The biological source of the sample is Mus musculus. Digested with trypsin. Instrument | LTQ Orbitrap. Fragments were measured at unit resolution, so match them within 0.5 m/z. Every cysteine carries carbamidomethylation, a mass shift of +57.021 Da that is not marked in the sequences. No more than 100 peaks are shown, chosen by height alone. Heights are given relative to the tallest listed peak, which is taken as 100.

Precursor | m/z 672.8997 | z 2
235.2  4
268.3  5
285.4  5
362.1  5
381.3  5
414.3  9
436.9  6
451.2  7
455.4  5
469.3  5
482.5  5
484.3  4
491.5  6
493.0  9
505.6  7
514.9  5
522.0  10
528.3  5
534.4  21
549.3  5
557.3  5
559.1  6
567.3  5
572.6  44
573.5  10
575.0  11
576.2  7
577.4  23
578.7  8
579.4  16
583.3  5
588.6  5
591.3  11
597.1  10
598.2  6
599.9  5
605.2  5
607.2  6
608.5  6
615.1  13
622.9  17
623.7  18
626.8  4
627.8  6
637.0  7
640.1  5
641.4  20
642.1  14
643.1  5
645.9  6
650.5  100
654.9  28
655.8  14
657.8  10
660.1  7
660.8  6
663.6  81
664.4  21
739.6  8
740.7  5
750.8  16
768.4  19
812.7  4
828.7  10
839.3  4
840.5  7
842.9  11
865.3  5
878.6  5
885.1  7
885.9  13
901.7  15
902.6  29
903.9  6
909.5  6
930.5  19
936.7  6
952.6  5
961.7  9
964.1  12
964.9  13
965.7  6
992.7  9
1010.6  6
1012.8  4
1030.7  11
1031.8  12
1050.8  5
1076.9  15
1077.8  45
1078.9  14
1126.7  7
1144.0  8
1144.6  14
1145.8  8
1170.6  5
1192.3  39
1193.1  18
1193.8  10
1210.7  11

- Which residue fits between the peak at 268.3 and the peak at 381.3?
  The residue mass of leucine or isoleucine (L/I) is 113.1, which matches the gap of 113.0.

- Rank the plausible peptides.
  1) VTLEYR[+6.0201]PVIDK[+6.0201] | 99%

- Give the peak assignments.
  precursor-H2O++ 663.6
b9 1077.8
y7 902.6
y5 577.4
b6 768.4
y10++ 623.7
y9 1144.6
b9 M+1 1078.9
y8 1031.8
b10++ 597.1
y6 739.6
y9-H2O 1126.7
y3 381.3
y2 268.3

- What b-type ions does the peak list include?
  b6, b9 and b10.

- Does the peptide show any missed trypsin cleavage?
  Zero.

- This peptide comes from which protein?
  Succinate dehydrogenase [ubiquinone] flavoprotein subunit, mitochondrial (Sdha, Q8K2B3), residues 637 to 647.